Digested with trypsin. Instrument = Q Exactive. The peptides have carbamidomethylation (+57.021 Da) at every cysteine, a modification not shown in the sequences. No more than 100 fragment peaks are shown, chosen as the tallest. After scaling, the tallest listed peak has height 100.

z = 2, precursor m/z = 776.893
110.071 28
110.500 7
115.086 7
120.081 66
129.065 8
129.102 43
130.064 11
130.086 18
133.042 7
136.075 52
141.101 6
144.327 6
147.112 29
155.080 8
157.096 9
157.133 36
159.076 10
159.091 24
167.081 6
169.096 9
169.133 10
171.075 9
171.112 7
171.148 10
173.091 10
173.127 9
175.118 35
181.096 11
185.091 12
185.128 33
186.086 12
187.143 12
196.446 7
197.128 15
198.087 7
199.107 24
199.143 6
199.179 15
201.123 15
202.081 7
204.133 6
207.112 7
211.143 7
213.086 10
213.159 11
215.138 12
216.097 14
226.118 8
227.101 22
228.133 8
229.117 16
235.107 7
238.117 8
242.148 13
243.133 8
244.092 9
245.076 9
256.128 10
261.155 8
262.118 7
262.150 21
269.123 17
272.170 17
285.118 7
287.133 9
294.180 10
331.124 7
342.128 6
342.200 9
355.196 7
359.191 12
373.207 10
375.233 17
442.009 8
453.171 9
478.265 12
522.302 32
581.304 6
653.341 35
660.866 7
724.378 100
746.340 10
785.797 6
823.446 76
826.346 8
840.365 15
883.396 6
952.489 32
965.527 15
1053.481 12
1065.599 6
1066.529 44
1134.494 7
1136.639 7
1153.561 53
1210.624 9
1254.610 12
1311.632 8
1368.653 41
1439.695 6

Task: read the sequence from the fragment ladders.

A neutral mass of 1551.771 Da follows from the precursor at m/z 776.893 with charge 2+.

Reading the y ions from the C-terminus, with water plus a proton (19.018) as the start:
y1 175.118: +156.100 = R
y2 262.150: +87.032 = S
y3 375.233: +113.083 = L/I
y4 522.302: +147.069 = F
y5 653.341: +131.039 = M
y6 724.378: +71.037 = A
y7 823.446: +99.068 = V
y8 952.489: +129.043 = E
y9 1066.529: +114.040 = N
y10 1153.561: +87.032 = S
y11 1254.610: +101.049 = T
y12 1311.632: +57.022 = G
y13 1368.653: +57.021 = G
y14 1439.695: +71.042 = A
Gap from the last y ion to MH+: 113.08 = L/I

Take a proton (1.007) as the start and read the b series from the N-terminus:
b2 185.128: +184.121 = possibly A + L/I (order not shown)
b3 242.148: +57.020 = G

The matching peptide is IAGGTSNEVAMFLSR; 1551.772 Da is its calculated mass. The masses do not tell L from I, so that choice is not read from the ladders.

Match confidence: 99%
Identified fragments:
* 175.118 = y1
* 262.150 = y2
* 375.233 = y3
* 522.302 = y4
* 653.341 = y5
* 724.378 = y6
* 823.446 = y7
* 952.489 = y8
* 1066.529 = y9
* 1153.561 = y10
* 1254.610 = y11
* 1311.632 = y12
* 1368.653 = y13
* 1439.695 = y14
* 185.128 = b2
* 242.148 = b3
* 157.133 = a2
* 129.065 = internal AG
* 159.076 = internal GT
* 171.112 = internal VA
* 173.127 = internal LS-CO
* 186.086 = internal AGG
* 198.087 = internal GGT-H2O
* 201.123 = internal LS
* 202.081 = internal SN
* 216.097 = internal GGT
* 229.117 = internal EV
* 244.092 = internal NE
* 287.133 = internal AGGT
* 331.124 = internal SNE
* 120.081 = immonium F